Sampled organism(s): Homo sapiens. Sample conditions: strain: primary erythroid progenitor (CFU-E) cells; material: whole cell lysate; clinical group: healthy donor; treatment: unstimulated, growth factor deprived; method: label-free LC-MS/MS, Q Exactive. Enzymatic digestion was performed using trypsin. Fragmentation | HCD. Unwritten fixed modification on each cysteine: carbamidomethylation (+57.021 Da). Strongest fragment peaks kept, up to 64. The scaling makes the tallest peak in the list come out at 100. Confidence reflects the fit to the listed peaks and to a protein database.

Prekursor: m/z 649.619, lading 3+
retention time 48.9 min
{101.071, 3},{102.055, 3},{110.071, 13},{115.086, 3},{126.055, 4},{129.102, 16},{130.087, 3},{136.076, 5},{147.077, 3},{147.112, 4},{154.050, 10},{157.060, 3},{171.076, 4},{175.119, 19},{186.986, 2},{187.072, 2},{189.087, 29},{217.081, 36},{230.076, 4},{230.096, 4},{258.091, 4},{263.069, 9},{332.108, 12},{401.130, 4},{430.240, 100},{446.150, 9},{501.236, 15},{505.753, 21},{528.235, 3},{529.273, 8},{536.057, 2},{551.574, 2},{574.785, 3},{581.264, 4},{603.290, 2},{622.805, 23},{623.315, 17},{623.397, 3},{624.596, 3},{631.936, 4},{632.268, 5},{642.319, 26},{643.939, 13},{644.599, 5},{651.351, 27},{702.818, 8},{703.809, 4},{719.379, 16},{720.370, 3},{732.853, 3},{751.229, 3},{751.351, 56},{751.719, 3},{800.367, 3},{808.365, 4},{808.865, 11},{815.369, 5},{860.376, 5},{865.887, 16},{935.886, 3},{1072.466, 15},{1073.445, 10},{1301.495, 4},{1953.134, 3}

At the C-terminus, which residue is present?
Arginine, R.

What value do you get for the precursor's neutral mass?
It is 1945.835 Da, since (m/z − 1.00728) × 3 gives that value.

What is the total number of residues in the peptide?
Residues: 17.

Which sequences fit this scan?
SEDNPCPHPRDPDPASR
ID confidence: confident, 99%
Other candidates: none close

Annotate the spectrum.
430.240 -> y4, 751.351 -> y13++, 217.081 -> b2, 189.087 -> a2, 642.319 -> y6, 622.805 -> y11++, 505.753 -> y9++, 175.119 -> y1, 865.887 -> y15++, 643.939 -> precursor-NH3+++, 110.071 -> imm(H), 332.108 -> b3, 446.150 -> b4, 702.818 -> y12++, 581.264 -> int(PRDPD), 808.365 -> y14++, 230.096 -> int(PC-CO), 258.091 -> int(PC), 230.076 -> int(DN), 528.235 -> y5-NH3, 102.055 -> imm(E)

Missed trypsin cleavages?
1 altogether: after R10.

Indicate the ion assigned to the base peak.
The signal at m/z 430.240 is annotated y4: the last 4 residues (PASR), charge 1+.

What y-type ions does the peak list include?
y1, y4, y6, y9, y11, y12, y13, y14 and y15.